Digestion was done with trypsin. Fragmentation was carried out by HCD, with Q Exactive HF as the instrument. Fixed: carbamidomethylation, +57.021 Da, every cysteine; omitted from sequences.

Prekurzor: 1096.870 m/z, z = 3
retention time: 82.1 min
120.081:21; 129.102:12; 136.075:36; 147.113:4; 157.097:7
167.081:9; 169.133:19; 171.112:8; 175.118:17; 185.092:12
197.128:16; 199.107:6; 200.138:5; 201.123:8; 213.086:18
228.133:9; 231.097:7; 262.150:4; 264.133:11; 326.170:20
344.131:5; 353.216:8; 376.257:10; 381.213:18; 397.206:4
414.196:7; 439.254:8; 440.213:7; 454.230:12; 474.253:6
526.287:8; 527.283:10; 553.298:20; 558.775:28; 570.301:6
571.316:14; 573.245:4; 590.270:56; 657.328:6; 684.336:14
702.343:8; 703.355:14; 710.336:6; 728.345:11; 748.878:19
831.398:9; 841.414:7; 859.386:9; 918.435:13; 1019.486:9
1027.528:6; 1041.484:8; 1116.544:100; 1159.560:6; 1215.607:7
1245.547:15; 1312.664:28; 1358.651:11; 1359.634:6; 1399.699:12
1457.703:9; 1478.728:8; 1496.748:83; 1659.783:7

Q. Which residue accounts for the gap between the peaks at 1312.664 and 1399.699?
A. That is a gap of 87.035, so it matches serine (S) (residue mass 87.032).

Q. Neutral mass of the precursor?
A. By the relation M = (m/z − 1.00728) × 3, M is 3287.588 Da.

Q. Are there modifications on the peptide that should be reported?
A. No, none.

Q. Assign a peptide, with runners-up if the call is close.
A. ETIAGVMPDLLSSDLSYPSPVPTSQLPSACR [99%]

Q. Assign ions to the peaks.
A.
129.102 → internal GV-CO
136.075 → immonium Y
157.097 → internal GV
167.081 → internal PS-H2O
169.133 → internal PV-CO
171.112 → internal PT-CO
175.118 → y(1)+
185.092 → internal PS
197.128 → internal PV
199.107 → internal PT
201.123 → internal LS
213.086 → b(2)-H2O+
228.133 → internal AGV
231.097 → b(2)+
326.170 → b(3)-H2O+
381.213 → internal PSPV
397.206 → b(4)-H2O+
414.196 → internal PTSQ
439.254 → internal PDLL
454.230 → b(5)-H2O+
526.287 → internal PDLLS
527.283 → internal PTSQL
553.298 → b(6)-H2O+
558.775 → y(10)++
571.316 → b(6)+
573.245 → y(5)-NH3+
590.270 → y(5)+
684.336 → b(7)-H2O+
702.343 → b(7)+
703.355 → y(6)+
748.878 → y(14)++
831.398 → y(7)+
918.435 → y(8)+
1019.486 → y(9)+
1116.544 → y(10)+
1215.607 → y(11)+
1312.664 → y(12)+
1359.634 → y(25)++
1399.699 → y(13)+
1478.728 → y(14)-H2O+
1496.748 → y(14)+

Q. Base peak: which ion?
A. Ion y(10)+ is the peak at m/z 1116.544: the last 10 residues (PTSQLPSACR), charge 1+.

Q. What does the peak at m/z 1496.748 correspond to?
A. The identity of the m/z 1496.748 peak is y(14)+: the last 14 residues (PSPVPTSQLPSACR), charge 1+.